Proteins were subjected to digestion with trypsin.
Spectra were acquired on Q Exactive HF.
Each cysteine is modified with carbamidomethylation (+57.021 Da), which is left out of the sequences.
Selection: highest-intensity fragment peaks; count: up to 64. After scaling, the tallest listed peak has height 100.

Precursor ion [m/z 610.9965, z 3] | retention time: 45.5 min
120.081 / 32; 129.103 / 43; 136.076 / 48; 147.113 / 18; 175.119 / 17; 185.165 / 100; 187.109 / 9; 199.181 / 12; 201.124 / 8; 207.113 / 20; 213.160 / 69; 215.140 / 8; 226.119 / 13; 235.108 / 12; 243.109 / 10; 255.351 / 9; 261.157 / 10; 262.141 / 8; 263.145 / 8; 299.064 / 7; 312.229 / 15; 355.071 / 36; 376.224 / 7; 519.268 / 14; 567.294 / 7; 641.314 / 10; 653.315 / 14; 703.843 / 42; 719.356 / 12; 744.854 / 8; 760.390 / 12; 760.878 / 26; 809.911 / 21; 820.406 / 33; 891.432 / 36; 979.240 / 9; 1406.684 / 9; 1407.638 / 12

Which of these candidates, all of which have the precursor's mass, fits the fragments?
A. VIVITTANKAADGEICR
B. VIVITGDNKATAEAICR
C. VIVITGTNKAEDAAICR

Answer: B

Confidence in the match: 0.99
Ions assigned:
- 175.119: y1+
- 519.268: y4+
- 719.356: y6+
- 820.406: y7+
- 891.432: y8+
- 567.294: y10++
- 653.315: y12++
- 1406.684: y13+
- 703.843: y13++
- 760.390: y14++
- 809.911: y15++
- 213.160: b2+
- 312.229: b3+
- 185.165: a2+
- 215.140: internal IT